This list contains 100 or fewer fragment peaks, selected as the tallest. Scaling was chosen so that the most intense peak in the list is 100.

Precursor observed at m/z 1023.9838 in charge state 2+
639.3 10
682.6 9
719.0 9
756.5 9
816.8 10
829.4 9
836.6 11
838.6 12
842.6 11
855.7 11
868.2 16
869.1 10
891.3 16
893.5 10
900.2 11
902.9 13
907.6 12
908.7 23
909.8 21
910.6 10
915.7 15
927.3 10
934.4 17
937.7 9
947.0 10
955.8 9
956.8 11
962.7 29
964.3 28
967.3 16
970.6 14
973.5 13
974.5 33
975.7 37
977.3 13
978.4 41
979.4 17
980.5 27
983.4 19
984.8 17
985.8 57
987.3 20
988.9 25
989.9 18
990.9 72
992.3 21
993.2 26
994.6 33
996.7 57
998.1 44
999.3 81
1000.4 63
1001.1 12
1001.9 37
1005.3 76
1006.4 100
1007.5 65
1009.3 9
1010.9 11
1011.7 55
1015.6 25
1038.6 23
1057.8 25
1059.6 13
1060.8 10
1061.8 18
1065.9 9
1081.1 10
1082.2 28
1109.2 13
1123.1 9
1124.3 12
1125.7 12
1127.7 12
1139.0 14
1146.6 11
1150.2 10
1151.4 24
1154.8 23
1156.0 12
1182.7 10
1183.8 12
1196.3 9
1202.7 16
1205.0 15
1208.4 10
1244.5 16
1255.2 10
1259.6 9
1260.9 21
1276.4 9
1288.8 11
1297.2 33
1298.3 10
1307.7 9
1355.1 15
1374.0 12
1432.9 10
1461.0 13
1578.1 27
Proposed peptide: QEAGNSSSTQSQEENPIIK - fairly confident
Elemental formula: C82H135N25O36; Calculated monoisotopic mass: 2045.9502 Da; Matched intensity: 1%; Backbone bonds with an ion: 2 of 18; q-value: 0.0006; Source protein: Clu domain-containing protein (SELMODRAFT_448184, D8T5E2); Measured neutral mass: 2045.953 Da; Order not fixed by the main ion series: Q1-S11, E13-K19
Fragment annotation:
y7 842.6
y8 970.6

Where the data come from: The sample was sourced from Selaginella moellendorffii. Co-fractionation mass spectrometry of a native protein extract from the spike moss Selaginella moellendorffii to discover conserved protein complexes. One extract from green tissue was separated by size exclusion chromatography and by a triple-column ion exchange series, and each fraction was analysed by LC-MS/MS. Recorded for this sample: run type: fraction series; material: green tissue; extract: native protein extract, size exclusion chromatography; fraction: SEC fraction 05. Protein digestion was performed with trypsin. Instrument | Orbitrap Fusion Lumos. The fragment scans are low resolution (about ±0.5 m/z).